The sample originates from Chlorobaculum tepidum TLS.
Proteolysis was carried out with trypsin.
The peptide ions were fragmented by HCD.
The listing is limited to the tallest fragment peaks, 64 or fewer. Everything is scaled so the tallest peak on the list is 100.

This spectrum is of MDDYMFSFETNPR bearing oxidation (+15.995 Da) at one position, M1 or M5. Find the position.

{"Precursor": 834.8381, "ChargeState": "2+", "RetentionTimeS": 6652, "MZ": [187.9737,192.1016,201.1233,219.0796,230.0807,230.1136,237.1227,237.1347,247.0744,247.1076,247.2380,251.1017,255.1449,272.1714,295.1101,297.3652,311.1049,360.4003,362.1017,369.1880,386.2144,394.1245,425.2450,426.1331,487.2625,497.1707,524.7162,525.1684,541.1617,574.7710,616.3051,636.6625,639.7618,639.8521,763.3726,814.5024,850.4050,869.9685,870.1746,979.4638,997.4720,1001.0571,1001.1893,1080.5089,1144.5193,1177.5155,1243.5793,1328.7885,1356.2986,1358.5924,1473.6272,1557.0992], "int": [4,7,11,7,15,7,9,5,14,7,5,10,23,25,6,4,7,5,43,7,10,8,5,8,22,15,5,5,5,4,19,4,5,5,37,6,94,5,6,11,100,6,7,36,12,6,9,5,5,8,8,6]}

The modification sits at M5, so the peptide is MDDYM[Oxidation]FSFETNPR. b2 at 247.0744, b3 at 362.1017 and y9 at 1144.5193 will fit M5 but will not fit M1.

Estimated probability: 0.99
Annotated peaks: y8 at 997.4720 | y7 at 850.4050 | b3 at 362.1017 | y6 at 763.3726 | y9-CH4SO at 1080.5089 | y2 at 272.1714 | y2-NH3 at 255.1449 | y4 at 487.2625 | y5 at 616.3051 | a4 at 497.1707 | b2 at 247.0744 | y9 at 1144.5193 | y8-H2O at 979.4638 | y3 at 386.2144 | y10-CH4SO at 1243.5793 | y11-CH4SO at 1358.5924 | internal DDY at 394.1245 | internal DYM[Oxidation] at 426.1331 | y12-CH4SO at 1473.6272 | internal YM[Oxidation] at 311.1049 | a2 at 219.0796 | y3-NH3 at 369.1880 | internal M[Oxidation]F at 295.1101 | internal DDYM[Oxidation] at 541.1617 | b4 at 525.1684